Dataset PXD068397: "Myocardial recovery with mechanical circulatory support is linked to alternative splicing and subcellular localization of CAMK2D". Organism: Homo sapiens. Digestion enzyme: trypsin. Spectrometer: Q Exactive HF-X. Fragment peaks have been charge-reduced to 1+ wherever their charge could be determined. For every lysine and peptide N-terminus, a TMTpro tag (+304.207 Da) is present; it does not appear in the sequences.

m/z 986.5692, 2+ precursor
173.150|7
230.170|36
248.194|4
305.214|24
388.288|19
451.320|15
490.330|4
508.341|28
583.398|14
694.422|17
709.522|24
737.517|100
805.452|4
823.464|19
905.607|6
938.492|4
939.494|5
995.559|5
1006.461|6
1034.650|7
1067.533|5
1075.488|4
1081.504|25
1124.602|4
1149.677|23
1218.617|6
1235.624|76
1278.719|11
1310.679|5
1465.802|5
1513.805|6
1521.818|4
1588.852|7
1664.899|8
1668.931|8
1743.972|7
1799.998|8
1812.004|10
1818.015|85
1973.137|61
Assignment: KPAEDEWGK
Match probability: 99%
Close rivals: nothing close
Modifications: only the fixed ones | Formula: C71[13C]21H145N15[15N]6O25 | Precursor mass error: -0.4 ppm | Bond coverage: 7 of 8 | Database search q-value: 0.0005 | Organism: Homo sapiens | Observed mass: 1971.124 Da | Residues the ladder does not order: P2-A3
Annotated peaks:
305.214  tag ion
451.320  y1
490.330  y2-H2O
508.341  y2
694.422  y3
709.522  a1
737.517  b1
805.452  y4-H2O
823.464  y4
905.607  b3
938.492  y5
1034.650  b4
1067.533  y6
1149.677  b5
1235.624  y8
1278.719  b6
1521.818  b8